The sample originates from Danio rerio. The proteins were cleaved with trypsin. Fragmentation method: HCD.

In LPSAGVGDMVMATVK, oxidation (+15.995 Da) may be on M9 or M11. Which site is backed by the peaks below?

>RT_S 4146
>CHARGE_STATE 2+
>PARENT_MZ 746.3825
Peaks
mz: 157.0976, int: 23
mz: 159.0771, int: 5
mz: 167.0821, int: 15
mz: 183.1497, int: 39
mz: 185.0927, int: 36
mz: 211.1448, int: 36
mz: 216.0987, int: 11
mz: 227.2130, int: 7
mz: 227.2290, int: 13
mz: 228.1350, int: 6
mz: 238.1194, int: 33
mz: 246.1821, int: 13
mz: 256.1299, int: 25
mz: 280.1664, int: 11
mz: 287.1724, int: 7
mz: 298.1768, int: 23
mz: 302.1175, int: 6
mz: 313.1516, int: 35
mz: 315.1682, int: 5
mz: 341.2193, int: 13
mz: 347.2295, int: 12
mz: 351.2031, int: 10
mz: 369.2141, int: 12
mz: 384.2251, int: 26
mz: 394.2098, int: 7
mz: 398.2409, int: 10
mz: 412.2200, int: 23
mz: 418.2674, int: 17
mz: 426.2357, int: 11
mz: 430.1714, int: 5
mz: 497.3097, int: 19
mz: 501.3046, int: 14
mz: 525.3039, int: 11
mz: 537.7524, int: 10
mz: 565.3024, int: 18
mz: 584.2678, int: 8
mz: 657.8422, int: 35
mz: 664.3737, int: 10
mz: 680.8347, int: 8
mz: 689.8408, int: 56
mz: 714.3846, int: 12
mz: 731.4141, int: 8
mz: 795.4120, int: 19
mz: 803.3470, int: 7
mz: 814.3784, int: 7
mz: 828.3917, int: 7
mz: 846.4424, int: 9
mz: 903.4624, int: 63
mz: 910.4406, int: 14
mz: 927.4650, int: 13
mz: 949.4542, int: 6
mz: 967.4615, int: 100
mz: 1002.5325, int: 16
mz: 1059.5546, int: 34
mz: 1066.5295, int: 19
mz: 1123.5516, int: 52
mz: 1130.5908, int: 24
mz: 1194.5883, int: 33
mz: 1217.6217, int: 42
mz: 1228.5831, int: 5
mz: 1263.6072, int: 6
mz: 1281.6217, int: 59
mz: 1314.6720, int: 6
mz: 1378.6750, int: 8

Ion evidence (y(5)+ at 565.3024, y(6)+ at 664.3737 and b(10)+ at 927.4650) fits M11, not M9. The site is M11: LPSAGVGDMVM[Oxidation]ATVK.

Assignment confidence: 99%
Matched peaks:
mz,ion
157.0976,int GV
159.0771,int SA
167.0821,int PS-H2O
183.1497,a(2)+
185.0927,int PS
211.1448,b(2)+
216.0987,int SAG
228.1350,int AGV
238.1194,int PSA-H2O
246.1821,y(2)+
256.1299,int PSA
280.1664,b(3)-H2O+
298.1768,b(3)+
313.1516,int PSAG
315.1682,int SAGV
341.2193,a(4)+
347.2295,y(3)+
351.2031,b(4)-H2O+
369.2141,b(4)+
398.2409,a(5)+
412.2200,int PSAGV
418.2674,y(4)+
426.2357,b(5)+
497.3097,a(6)+
501.3046,y(5)-CH4SO+
525.3039,b(6)+
565.3024,y(5)+
657.8422,y(14)-CH4SO++
664.3737,y(6)+
680.8347,y(14)-H2O++
689.8408,y(14)++
714.3846,precursor-CH4SO++
731.4141,y(7)-CH4SO+
795.4120,y(7)+
828.3917,b(9)+
846.4424,y(8)-CH4SO+
903.4624,y(9)-CH4SO+
910.4406,y(8)+
927.4650,b(10)+
949.4542,y(9)-H2O+
967.4615,y(9)+
1002.5325,y(10)-CH4SO+
1059.5546,y(11)-CH4SO+
1066.5295,y(10)+
1123.5516,y(11)+
1130.5908,y(12)-CH4SO+
1194.5883,y(12)+
1217.6217,y(13)-CH4SO+
1228.5831,b(13)-H2O+
1263.6072,y(13)-H2O+
1281.6217,y(13)+
1314.6720,y(14)-CH4SO+
1378.6750,y(14)+